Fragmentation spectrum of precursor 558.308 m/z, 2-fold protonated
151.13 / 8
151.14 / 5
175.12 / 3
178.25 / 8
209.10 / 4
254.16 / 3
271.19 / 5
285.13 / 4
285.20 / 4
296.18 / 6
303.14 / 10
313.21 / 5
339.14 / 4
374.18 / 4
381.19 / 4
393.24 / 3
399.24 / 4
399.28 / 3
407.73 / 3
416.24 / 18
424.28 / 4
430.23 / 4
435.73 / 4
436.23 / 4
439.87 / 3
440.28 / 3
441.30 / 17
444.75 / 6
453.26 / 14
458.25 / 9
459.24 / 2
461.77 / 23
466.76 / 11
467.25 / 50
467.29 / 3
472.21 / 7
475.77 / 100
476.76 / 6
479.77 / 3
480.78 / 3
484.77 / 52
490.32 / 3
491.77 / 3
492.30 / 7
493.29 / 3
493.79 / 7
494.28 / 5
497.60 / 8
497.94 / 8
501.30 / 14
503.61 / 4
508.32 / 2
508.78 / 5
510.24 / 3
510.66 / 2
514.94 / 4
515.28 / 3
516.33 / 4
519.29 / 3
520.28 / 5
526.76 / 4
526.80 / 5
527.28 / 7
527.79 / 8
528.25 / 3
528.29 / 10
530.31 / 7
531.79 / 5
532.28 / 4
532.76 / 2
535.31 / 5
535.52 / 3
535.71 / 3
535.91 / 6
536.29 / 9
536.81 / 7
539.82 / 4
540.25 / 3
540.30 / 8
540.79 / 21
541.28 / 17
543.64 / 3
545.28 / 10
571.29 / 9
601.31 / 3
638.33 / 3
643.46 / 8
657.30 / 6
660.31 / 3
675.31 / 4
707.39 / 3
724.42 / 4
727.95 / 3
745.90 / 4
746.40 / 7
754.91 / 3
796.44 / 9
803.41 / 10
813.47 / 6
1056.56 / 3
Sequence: RRKEATAHF, 99%
Mods: none
Chemical formula: C48H78N18O13
Monoisotopic mass: 1114.5996 Da
Share of listed intensity explained: 34%
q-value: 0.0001
Organism: Homo sapiens
Observed mass: 1114.601 Da
Interpreted peaks: {"y2": 303.14, "y3": 374.18, "y6": 675.31, "y7": 803.41, "b2": 313.21, "b3": 441.30, "b7": 813.47, "b8^2": 475.77, "y2-H2O": 285.13, "y5-H2O": 528.25, "y6-H2O": 657.30, "b2-NH3": 296.18, "b3-NH3": 424.28, "b6-H2O": 724.42, "b7-NH3": 796.44, "b8-H2O^2": 466.76, "b8-NH3^2": 467.25, "int ATAH": 381.19, "int KEAT": 430.23}

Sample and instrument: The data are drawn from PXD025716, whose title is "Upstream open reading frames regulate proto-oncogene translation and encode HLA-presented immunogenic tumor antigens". The sample analysed here came from Homo sapiens. The sample: material: CD34-enriched hematopoietic progenitor cells from mobilized blood; clinical group: benign (no hematological malignancy); extract: HLA class I peptides (W6/32 immunoaffinity); method: nano-LC-MS/MS, Orbitrap Fusion Lumos, CID, positive. No protease was added before measurement. Fragmentation was carried out by CID.